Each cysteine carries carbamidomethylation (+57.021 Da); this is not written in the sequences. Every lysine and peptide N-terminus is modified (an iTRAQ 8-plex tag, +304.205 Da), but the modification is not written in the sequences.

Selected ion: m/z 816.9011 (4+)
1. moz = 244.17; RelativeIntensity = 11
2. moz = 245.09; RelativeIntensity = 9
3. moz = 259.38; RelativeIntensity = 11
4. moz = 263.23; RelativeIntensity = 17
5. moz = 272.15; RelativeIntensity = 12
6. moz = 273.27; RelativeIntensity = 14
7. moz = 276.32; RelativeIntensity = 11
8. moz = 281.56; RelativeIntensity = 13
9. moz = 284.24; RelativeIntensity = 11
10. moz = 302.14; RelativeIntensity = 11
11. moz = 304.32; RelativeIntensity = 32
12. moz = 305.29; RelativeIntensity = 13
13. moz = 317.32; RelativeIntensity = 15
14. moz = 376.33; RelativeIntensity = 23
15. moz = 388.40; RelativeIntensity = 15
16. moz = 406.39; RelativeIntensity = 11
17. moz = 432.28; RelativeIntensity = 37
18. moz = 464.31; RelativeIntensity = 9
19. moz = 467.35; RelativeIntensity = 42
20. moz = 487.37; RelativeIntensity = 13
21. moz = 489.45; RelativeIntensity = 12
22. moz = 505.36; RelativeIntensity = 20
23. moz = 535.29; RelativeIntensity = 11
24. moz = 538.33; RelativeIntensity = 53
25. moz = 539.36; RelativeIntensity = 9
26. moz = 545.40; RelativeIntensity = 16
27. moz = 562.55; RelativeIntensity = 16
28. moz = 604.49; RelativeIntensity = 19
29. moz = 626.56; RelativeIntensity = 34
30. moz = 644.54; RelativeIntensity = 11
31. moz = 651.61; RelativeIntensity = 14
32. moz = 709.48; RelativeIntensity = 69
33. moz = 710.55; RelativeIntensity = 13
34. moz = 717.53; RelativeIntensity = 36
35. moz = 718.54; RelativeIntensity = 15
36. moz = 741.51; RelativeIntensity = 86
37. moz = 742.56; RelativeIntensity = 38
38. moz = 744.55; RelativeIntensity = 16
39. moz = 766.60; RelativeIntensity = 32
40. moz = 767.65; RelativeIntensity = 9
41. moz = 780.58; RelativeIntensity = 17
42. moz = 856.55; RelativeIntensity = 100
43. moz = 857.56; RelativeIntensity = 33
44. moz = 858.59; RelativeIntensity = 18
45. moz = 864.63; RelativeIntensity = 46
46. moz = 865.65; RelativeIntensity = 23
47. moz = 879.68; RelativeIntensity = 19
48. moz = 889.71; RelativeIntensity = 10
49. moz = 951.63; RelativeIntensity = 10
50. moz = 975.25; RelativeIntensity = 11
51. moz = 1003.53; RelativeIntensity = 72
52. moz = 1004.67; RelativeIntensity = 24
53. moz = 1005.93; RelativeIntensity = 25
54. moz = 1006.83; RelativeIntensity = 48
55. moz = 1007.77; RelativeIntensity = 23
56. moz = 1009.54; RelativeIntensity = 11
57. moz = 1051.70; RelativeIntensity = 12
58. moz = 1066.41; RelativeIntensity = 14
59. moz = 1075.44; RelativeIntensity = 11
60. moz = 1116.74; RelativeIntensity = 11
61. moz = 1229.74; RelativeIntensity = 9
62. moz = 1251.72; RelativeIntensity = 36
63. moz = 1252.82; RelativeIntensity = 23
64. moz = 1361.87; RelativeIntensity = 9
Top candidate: TVGM(+15.99)VAGDEETYEVFAELFDPVIQER
Certainty: almost certain, 99%
Lower-ranked matches: nothing close
Theoretical neutral mass: 3263.5851 Da | Error: -3.0 ppm | From protein: Creatine kinase U-type, mitochondrial (Ckmt1, P25809) | Protein positions: 105-130 | Observed mass: 3263.575 Da | Order taken from the database: V5-A6, G7-D8, E9-F15, A16-E17, E25-R26
Fragment matches:
304.32,y2
432.28,y3
545.40,y4
273.27,y4^2
644.54,y5
741.51,y6
856.55,y7
1003.53,y8
1116.74,y9
406.39,b1
505.36,b2
562.55,b3
709.48,b4
879.68,b6
1051.70,b8
975.25,b15^2
487.37,b2-H2O
780.58,a5
710.55,b4 13C
742.56,y6 13C
857.56,y7 13C
1004.67,y8 13C

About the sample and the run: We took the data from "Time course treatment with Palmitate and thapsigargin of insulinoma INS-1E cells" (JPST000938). The sample was prepared from Rattus rattus. Experimental condition: material: INS-1E insulinoma cells; strain: INS-1E. Proteins were cut into peptides with trypsin. Acquired on LTQ Orbitrap Velos with CID. Expect fragment mass errors of up to 0.5 m/z.